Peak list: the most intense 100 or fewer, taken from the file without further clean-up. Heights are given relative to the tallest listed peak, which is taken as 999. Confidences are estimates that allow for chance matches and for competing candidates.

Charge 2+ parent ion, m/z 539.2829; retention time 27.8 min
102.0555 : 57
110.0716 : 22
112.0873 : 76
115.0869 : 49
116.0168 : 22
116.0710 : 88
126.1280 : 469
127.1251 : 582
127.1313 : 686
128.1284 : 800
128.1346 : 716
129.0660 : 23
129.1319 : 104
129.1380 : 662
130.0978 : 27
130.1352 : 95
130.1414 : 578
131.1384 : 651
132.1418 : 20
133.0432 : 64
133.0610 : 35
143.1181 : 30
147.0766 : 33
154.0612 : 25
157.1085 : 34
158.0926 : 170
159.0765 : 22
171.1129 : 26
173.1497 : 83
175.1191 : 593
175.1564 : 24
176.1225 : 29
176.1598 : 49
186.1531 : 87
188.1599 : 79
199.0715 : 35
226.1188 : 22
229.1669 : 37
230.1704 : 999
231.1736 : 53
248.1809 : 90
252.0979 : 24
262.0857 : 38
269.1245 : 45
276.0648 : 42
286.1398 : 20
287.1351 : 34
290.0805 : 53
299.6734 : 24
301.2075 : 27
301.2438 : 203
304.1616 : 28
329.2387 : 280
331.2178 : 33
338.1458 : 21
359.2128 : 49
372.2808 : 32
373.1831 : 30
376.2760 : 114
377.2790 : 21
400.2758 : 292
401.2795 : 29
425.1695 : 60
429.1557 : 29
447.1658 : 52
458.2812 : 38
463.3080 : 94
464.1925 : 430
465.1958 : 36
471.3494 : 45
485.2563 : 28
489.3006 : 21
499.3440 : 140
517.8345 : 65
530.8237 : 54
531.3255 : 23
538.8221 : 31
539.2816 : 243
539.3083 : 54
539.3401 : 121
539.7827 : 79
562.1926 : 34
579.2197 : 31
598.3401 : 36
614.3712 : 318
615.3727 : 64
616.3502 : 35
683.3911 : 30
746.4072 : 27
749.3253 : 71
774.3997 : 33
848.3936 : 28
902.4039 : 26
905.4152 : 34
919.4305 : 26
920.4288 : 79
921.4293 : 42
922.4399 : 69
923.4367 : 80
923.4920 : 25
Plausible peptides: {"[+229.1629]-VAVDC[+57.0215]ER": 0.99}
Modifications: a TMT 6/10/11-plex tag on the N-terminus and carbamidomethylation on C5
Calculated monoisotopic mass: 1076.5487 Da
Precursor error: +2.3 ppm
Cleavages seen: 6 of 6
Species: Emiliania huxleyi
Fragment ions:
| m/z | ion |
|---|---|
| 230.1704 | cleaved tag |
| 128.1284 | tag reporter |
| 128.1346 | tag reporter |
| 127.1313 | tag reporter |
| 129.1380 | tag reporter |
| 131.1384 | tag reporter |
| 175.1191 | y1 |
| 127.1251 | tag reporter |
| 130.1414 | tag reporter |
| 126.1280 | tag reporter |
| 464.1925 | y3 |
| 614.3712 | b4 |
| 400.2758 | b2 |
| 329.2387 | b1 |
| 539.2816 | precursor++ |
| 301.2438 | a1 |
| 158.0926 | y1-NH3 |
| 499.3440 | b3 |
| 129.1319 | tag reporter |
| 130.1352 | tag reporter |
| 539.7827 | precursor++ 13C |
| 112.0873 | Imm-R-NH3 |
| 749.3253 | y6 |
| 133.0432 | Imm-C(cam) |
| 615.3727 | b4 13C |
| 102.0555 | Imm-E |
| 231.1736 | cleaved tag 13C |
| 290.0805 | int C[+57.0215]E |
| 447.1658 | y3-NH3 |
| 471.3494 | a3 |
| 276.0648 | int DC[+57.0215] |
| 262.0857 | int C[+57.0215]E-CO |
| 465.1958 | y3 13C |
| 157.1085 | y1-H2O |
| 562.1926 | y4-NH3 |
| 287.1351 | y2-NH3 |
| 774.3997 | b5 |
| 372.2808 | a2 |
| 579.2197 | y4 |
| 143.1181 | int AV-CO |
| 401.2795 | b2 13C |
| 176.1225 | y1 13C |
| 304.1616 | y2 |
| 746.4072 | a5 |
| 171.1129 | int AV |
| 286.1398 | int AVD |
| 132.1418 | tag reporter 13C |

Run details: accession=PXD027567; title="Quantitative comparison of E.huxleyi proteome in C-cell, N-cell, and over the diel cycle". The sample originates from Emiliania huxleyi. The digestion used trypsin. Setup: Q Exactive HF, HCD.